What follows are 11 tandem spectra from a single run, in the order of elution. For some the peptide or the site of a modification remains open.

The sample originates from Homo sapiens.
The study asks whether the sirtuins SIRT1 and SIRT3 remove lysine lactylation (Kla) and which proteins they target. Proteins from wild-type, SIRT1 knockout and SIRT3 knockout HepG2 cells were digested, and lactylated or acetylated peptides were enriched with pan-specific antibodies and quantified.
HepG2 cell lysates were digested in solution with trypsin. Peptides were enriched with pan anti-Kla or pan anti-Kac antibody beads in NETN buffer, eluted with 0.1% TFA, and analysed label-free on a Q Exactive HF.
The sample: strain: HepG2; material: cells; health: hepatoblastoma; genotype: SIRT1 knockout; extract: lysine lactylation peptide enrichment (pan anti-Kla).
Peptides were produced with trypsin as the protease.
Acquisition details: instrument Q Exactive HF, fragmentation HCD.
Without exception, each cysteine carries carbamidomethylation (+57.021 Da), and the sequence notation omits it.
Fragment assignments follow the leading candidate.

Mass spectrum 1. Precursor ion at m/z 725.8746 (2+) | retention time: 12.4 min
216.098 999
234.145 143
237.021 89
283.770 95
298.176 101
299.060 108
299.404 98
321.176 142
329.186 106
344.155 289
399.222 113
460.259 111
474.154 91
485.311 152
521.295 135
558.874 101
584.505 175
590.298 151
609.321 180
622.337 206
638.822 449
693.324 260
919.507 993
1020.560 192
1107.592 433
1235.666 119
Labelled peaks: 216.098: b2, 234.145: y2, 298.176: int. PK(+72.02), 321.176: y3, 344.155: b3, 399.222: int. TPK(+72.02), 460.259: y8 2+, 521.295: y5, 609.321: y11-H2O 2+, 622.337: y6, 919.507: y8, 1020.560: y9, 1107.592: y10, 1235.666: y11
Candidate sequences:
1) SQQSTPK(+72.02)TTVSSK, fair
Precursor neutral mass: 1449.735 Da

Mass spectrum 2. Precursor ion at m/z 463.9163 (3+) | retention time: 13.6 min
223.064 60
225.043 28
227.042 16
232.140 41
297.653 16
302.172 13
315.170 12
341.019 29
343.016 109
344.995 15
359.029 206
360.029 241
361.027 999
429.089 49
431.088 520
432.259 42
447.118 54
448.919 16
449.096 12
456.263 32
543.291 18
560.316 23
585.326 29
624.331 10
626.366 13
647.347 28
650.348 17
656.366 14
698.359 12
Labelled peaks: 232.140: y2, 315.170: y5-H2O 2+, 432.259: y3, 543.291: y4-NH3, 560.316: y4, 585.326: b5, 647.347: y5, 656.366: b6
Candidate sequences:
1) KDIVEASSQK(+72.02)GR, tentative
Precursor neutral mass: 1388.727 Da

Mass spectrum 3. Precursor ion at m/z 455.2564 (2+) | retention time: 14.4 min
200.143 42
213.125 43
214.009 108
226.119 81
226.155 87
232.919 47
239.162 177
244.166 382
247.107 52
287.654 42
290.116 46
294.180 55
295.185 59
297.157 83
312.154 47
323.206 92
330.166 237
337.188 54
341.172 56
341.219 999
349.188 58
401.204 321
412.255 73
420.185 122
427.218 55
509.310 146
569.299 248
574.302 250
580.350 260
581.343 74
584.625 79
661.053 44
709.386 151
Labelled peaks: 226.155: y2-H2O, 244.166: y2, 312.154: b2-H2O, 323.206: y3-H2O, 330.166: b2, 337.188: int. APAP, 341.219: y3, 401.204: b3, 412.255: y4, 509.310: y5, 569.299: b5, 580.350: y6, 709.386: y7
Candidate sequences:
1) K(+72.02)EAPAPPK, fair
Precursor neutral mass: 908.498 Da

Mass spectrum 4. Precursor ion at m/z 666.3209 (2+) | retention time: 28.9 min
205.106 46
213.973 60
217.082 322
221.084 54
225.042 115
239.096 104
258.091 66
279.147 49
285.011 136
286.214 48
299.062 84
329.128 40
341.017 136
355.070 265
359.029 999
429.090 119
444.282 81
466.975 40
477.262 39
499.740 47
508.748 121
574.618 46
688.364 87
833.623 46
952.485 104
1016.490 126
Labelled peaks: 217.082: b2, 329.128: int. PCA, 444.282: y3, 508.748: y8 2+, 688.364: y5, 1016.490: y8
Candidate sequences:
1) SEVPCAPM(+15.99)PK(+72.02)K, speculative
Precursor neutral mass: 1330.627 Da

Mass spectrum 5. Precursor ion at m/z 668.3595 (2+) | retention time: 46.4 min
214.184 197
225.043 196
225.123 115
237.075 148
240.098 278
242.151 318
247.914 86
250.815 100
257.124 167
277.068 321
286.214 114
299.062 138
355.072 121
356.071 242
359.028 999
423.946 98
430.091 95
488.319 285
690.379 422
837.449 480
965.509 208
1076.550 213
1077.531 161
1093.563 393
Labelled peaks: 225.123: b2-NH3, 242.151: b2, 257.124: int. QQ, 488.319: y3, 690.379: y5, 837.449: y6, 965.509: y7, 1076.550: y8-NH3, 1093.563: y8
Candidate sequences:
1) IQQQFSDLK(+72.02)R via the M+1 peak, good
Calculated monoisotopic mass: 1333.6990 Da | Protein: Pre-mRNA-processing factor 6 (PRPF6, O94906) | Residues: 138-147 | Precursor neutral mass: 1334.704 Da (M+1 peak)

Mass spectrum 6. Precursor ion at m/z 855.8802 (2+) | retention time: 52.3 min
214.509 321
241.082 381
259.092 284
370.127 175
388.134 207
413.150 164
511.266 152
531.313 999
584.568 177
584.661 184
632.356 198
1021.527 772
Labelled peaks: 241.082: b2-H2O, 259.092: b2, 370.127: b3-H2O, 388.134: b3, 511.266: y8 2+, 531.313: y4, 632.356: y5, 1021.527: y8
Candidate sequences:
1) EEEWDPEYTPK(+72.02)SK via the M+1 peak, speculative
2) EEEWDPEYTPKSK(+72.02) via the M+1 peak, speculative
Precursor neutral mass: 1709.746 Da (M+1 peak)

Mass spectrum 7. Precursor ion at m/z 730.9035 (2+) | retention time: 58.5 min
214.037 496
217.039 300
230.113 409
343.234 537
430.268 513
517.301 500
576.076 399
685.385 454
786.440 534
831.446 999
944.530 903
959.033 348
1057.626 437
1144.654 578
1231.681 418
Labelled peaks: 230.113: b3, 343.234: y3, 430.268: y4, 517.301: y5, 831.446: y7, 944.530: y8, 1057.626: y9, 1144.654: y10, 1231.681: y11
Candidate sequences:
1) TGASSLLNK(+72.02)SSPVK, good
Calculated monoisotopic mass: 1459.7882 Da | Protein: Germinal-center associated nuclear protein (MCM3AP, O60318) | Residues: 547-560 | Precursor neutral mass: 1459.792 Da

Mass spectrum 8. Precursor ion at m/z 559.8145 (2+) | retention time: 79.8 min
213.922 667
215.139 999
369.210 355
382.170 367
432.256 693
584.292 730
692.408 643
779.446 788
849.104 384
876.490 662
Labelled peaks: 215.139: a2, 432.256: y3, 692.408: y5, 779.446: y6, 876.490: y7
Candidate sequences:
1) ELPSFLGK(+72.02)R, good
Calculated monoisotopic mass: 1117.6132 Da | Protein: Protein S100-A4 (S100A4, P26447) | Residues: 41-49 | Precursor neutral mass: 1117.614 Da

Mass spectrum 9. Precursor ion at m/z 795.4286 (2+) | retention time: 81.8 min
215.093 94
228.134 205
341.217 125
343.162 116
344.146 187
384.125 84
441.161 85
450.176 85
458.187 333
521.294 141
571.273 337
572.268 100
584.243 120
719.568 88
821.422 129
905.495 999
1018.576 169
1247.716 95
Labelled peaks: 228.134: int. IN, 341.217: int. INL, 343.162: int. DIN, 344.146: b3, 441.161: b4-NH3, 458.187: b4, 521.294: y5, 571.273: b5, 905.495: y8, 1018.576: y9
Candidate sequences:
1) DDINLLPSK(+72.02)SSVTK via the M+1 peak, tentative
Precursor neutral mass: 1588.843 Da (M+1 peak)

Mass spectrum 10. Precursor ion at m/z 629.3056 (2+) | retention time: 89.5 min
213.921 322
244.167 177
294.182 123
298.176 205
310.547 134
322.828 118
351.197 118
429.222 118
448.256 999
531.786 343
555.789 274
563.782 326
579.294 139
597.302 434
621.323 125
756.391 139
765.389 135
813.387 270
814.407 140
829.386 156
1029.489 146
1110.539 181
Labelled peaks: 294.182: y2, 351.197: y3, 429.222: b3, 448.256: y4, 531.786: y9-CH4SO 2+, 563.782: y9 2+, 597.302: prec-CH4SO 2+, 765.389: y7-CH4SO, 829.386: y7, 1029.489: y8
Candidate sequences:
1) MPK(+72.02)FSM(+15.99)PGFK, fair
2) M(+15.99)PK(+72.02)FSMPGFK, speculative
Precursor neutral mass: 1256.597 Da

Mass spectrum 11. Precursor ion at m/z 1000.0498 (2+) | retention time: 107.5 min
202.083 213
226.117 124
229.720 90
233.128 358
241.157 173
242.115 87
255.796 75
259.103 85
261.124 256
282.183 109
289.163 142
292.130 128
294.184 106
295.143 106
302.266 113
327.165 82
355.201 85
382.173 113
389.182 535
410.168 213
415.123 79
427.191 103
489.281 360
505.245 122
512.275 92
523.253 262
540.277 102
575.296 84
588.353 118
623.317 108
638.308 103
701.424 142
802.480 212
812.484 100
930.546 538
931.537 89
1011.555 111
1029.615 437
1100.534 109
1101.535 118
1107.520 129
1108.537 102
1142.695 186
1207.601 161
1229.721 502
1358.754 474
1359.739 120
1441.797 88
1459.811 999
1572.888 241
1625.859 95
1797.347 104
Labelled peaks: 202.083: b2, 226.117: int. GPA, 242.115: int. SGP, 259.103: b3, 282.183: int. PAL, 289.163: y2, 410.168: b5-NH3, 427.191: b5, 489.281: y3, 512.275: int. PALTE, 523.253: b6-NH3, 540.277: b6, 588.353: y4, 623.317: b7-H2O, 701.424: y5, 802.480: y6, 930.546: y7, 1029.615: y8, 1142.695: y9, 1229.721: y10, 1358.754: y11, 1441.797: y12-H2O, 1459.811: y12, 1572.888: y13
Candidate sequences:
1) NSGPALTESLVQTLVK(+72.02)NR, good
Calculated monoisotopic mass: 1998.0746 Da | Protein: Cyclin-dependent kinase 12 (CDK12, Q9NYV4) | Residues: 1357-1374 | Precursor neutral mass: 1998.085 Da